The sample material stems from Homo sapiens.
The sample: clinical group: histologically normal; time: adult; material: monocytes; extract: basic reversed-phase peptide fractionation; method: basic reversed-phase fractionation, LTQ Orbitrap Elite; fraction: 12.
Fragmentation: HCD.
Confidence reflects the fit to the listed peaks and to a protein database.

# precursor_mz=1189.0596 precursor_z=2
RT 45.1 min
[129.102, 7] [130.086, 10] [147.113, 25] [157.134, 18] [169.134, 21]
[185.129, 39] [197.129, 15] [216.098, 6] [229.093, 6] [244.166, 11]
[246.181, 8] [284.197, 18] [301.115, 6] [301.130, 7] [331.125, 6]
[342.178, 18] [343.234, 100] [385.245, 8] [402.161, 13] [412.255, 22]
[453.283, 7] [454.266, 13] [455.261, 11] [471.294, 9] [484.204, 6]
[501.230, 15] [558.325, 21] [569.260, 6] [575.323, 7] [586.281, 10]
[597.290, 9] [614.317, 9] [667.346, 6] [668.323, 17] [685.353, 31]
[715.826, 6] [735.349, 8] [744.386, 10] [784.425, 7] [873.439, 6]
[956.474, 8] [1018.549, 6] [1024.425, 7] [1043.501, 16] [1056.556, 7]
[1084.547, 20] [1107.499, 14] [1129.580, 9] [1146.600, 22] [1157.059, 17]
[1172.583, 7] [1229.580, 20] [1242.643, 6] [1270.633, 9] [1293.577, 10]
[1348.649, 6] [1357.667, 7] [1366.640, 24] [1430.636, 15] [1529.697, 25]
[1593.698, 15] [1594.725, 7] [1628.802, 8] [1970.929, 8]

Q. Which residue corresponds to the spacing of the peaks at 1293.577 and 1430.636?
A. It works out to 137.059, which fits histidine (H) (residue mass 137.059).

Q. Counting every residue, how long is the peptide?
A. Length: 21 residues.

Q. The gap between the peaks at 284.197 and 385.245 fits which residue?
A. With a residue mass of 101.048, threonine (T) matches the gap of 101.048.

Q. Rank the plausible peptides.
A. ALVTDNAVYHWSM(+15.99)EGESQPVK - near certain, 99%

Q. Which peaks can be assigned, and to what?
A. 147.113 y1 +K; 246.181 y2 +V; 343.234 y3 +P; 471.294 y4 +Q; 558.325 y5 +S; 744.386 y7 +GE; 873.439 y8 +E; 1107.499 y10 +SM(+15.99); 1293.577 y11 +W; 1430.636 y12 +H; 715.826 y12++; 1593.698 y13 +Y; 185.129 b2 +AL; 284.197 b3 +V; 385.245 b4 +T; 614.317 b6 +DN; 685.353 b7 +A; 784.425 b8 +V; 1084.547 b10 +YH; 1270.633 b11 +W; 1357.667 b12 +S; 129.102 y1-H2O; 130.086 y1-NH3; 453.283 y4-H2O; 454.266 y4-NH3; 956.474 y9-CH4SO; 1043.501 y10-CH4SO; 1229.580 y11-CH4SO; 1366.640 y12-CH4SO; 1529.697 y13-CH4SO; 597.290 b6-NH3; 667.346 b7-H2O; 668.323 b7-NH3; 157.134 a2; 1157.059 prec-CH4SO++; 169.134 internal-PV-CO; 197.129 internal-PV; 216.098 internal-SQ; 301.115 internal-DNA; 301.130 internal-YH; 331.125 internal-TDN; 402.161 internal-TDNA; 586.281 internal-VYHW